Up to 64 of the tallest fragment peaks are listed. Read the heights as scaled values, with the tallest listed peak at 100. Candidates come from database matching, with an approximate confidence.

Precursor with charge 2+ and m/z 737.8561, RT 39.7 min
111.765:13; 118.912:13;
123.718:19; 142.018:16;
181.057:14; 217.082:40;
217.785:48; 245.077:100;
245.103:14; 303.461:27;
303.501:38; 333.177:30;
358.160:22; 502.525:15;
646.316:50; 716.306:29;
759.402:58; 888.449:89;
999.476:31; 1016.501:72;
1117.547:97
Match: DELTQEINAQGEK [confident]
Calculated mass: 1473.6947 Da; Precursor mass error: +2.0 ppm; Cleavages seen: 7 of 12; Precursor neutral mass: 1473.698 Da; Order not shown by the fragments: D1-E2, N8-Q10, G11-K13
Fragment matches:
- y3, 333.18
- y6, 646.32
- y7, 759.40
- y8, 888.45
- y9, 1016.50
- y10, 1117.55
- b2, 245.08
- b3, 358.16
- b6, 716.31
- y9-NH3, 999.48
- a2, 217.08

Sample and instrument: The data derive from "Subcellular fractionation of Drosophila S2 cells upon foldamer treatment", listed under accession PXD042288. The analysed material came from Drosophila melanogaster. Sample conditions: material: cultured cells; medium: Schneider's Drosophila medium; time: 48 h. The proteins had been digested by trypsin. The mass spectrometer used was Q Exactive HF, with HCD as the fragmentation method.